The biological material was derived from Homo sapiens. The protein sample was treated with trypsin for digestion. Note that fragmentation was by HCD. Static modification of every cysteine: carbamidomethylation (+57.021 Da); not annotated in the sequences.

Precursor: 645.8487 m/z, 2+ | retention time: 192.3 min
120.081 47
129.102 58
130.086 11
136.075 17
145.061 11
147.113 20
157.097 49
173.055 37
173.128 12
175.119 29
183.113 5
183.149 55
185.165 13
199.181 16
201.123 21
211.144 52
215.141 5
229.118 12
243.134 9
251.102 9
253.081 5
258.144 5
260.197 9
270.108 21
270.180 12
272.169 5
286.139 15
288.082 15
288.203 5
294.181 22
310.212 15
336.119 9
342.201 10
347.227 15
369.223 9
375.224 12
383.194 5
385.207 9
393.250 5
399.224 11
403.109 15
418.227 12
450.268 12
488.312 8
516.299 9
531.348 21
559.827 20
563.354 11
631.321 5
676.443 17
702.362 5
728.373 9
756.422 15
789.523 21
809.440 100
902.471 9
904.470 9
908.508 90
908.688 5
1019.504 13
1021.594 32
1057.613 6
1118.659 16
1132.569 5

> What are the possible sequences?
(carb)-EPLVYDLASLK (prob. 99%)

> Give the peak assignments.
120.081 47 none
129.102 58 y1-H2O
130.086 11 y1-NH3
136.075 17 immonium Y
145.061 11 a1
147.113 20 y1
157.097 49 none
173.055 37 b1
173.128 12 none
175.119 29 none
183.113 5 none
183.149 55 none
185.165 13 none
199.181 16 none
201.123 21 none
211.144 52 none
215.141 5 none
229.118 12 none
243.134 9 none
251.102 9 none
253.081 5 none
258.144 5 none
260.197 9 y2
270.108 21 b2
270.180 12 none
272.169 5 none
286.139 15 none
288.082 15 none
288.203 5 none
294.181 22 none
310.212 15 int PLV
336.119 9 none
342.201 10 none
347.227 15 y3
369.223 9 none
375.224 12 none
383.194 5 b3
385.207 9 none
393.250 5 none
399.224 11 none
403.109 15 none
418.227 12 none
450.268 12 none
488.312 8 none
516.299 9 none
531.348 21 y5
559.827 20 y10++
563.354 11 none
631.321 5 none
676.443 17 none
702.362 5 none
728.373 9 none
756.422 15 none
789.523 21 none
809.440 100 y7
902.471 9 none
904.470 9 none
908.508 90 y8
908.688 5 none
1019.504 13 none
1021.594 32 y9
1057.613 6 none
1118.659 16 none
1132.569 5 none

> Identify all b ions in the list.
b1, b2 and b3.